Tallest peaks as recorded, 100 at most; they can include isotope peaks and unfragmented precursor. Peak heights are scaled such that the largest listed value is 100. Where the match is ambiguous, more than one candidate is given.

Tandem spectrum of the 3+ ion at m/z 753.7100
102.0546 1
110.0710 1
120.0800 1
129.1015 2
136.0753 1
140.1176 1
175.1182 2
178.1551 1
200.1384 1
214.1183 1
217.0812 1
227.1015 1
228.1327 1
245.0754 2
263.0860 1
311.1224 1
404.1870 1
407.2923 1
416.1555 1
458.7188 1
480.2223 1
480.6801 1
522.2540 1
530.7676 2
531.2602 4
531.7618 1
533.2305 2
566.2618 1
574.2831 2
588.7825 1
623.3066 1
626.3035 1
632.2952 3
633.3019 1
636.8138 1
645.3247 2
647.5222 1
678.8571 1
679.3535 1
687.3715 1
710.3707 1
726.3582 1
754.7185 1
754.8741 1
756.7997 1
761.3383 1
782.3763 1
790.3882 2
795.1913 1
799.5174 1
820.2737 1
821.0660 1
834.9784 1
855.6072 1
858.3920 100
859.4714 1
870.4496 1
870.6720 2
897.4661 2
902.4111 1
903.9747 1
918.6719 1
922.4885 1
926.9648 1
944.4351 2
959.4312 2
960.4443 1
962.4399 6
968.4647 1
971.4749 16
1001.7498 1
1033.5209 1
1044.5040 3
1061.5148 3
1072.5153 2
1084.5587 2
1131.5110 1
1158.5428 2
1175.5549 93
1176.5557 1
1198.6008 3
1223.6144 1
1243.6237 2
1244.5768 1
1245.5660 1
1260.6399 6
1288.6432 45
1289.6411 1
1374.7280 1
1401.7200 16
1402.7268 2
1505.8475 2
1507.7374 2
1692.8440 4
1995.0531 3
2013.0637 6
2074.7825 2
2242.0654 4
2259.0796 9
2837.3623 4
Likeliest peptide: DYHARFATVNILPEVENDR (99%)
Mods: none; Calculated mass: 2258.1080 Da; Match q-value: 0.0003; Source protein: RBR-type E3 ubiquitin transferase (RNF19A, E1BIP5); Residues: 749-767; Taxon: Bos taurus; Measured neutral mass: 2258.108 Da
Peaks accounted for:
| m/z | ion |
|---|---|
| 102.0546 | imm. E |
| 110.0710 | imm. H |
| 120.0800 | imm. F |
| 136.0753 | imm. Y |
| 175.1182 | y1 |
| 200.1384 | internal-NI-CO |
| 214.1183 | internal-VN |
| 227.1015 | internal-PE |
| 228.1327 | internal-NI |
| 404.1870 | y3 |
| 416.1555 | b3 |
| 522.2540 | b9-H2O²⁺ |
| 531.2602 | b9²⁺ |
| 531.7618 | b9²⁺ M+1 |
| 533.2305 | y4 |
| 632.2952 | y5 |
| 633.3019 | y5 M+1 |
| 761.3383 | y6 |
| 858.3920 | y7 |
| 922.4885 | y16²⁺ |
| 944.4351 | b8-H2O |
| 962.4399 | b8 |
| 971.4749 | y8 |
| 1033.5209 | a9 |
| 1061.5148 | b9 |
| 1084.5587 | y9 |
| 1175.5549 | b10 |
| 1176.5557 | b10 M+1 |
| 1198.6008 | y10 |
| 1260.6399 | a11 |
| 1288.6432 | b11 |
| 1289.6411 | b11 M+1 |
| 1401.7200 | b12 |
| 1402.7268 | b12 M+1 |

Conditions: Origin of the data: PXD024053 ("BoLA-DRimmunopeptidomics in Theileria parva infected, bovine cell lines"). organism=Bos taurus. Immunopeptidomics of Theileria parva-infected bovine lymphocyte cell lines with defined BoLA genotypes, to identify parasite peptides presented by BoLA-I and BoLA-DR as candidate T-cell antigens. These runs hold BoLA-DR (ILA-21) eluted peptides from individual cell lines, split into pooled odd and even HPLC fractions. The peptides were not produced by a protease digestion step.